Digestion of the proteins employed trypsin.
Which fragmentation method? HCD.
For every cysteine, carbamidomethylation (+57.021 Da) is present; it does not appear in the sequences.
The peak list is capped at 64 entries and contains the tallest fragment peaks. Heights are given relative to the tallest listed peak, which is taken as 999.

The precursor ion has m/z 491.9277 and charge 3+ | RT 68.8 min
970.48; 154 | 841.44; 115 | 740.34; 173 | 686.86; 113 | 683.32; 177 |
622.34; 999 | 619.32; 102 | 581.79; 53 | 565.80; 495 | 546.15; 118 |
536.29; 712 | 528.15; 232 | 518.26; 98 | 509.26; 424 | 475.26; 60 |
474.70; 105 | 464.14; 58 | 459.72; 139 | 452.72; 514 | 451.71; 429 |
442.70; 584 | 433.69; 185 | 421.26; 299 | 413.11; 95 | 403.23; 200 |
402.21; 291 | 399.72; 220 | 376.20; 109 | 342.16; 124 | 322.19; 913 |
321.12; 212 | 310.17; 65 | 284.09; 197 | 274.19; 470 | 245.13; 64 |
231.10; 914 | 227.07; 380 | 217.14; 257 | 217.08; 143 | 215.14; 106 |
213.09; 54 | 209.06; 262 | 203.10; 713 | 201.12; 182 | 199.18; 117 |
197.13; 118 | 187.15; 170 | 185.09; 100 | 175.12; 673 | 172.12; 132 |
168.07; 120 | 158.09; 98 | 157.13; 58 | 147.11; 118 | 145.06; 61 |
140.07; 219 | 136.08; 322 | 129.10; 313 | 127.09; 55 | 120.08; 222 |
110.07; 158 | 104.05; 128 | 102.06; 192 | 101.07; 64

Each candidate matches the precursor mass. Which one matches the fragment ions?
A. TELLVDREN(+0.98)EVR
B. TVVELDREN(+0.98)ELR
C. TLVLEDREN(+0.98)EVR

A fits best. Matching b and y ions: 11 for A, 3 for B and 8 for C.

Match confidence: secure, 99%
Peaks accounted for:
Imm-E	102.06
y(1)-17	158.09
y(1)	175.12
a(2)	203.10
b(2)-18	213.09
b(2)	231.10
y(2)	274.19
y(6)(2+)	402.21
y(3)	403.23
y(7)(2+)	459.72
y(8)(2+)	509.26
y(4)	518.26
y(9)(2+)	565.80
y(10)(2+)	622.34
y(11)(2+)	686.86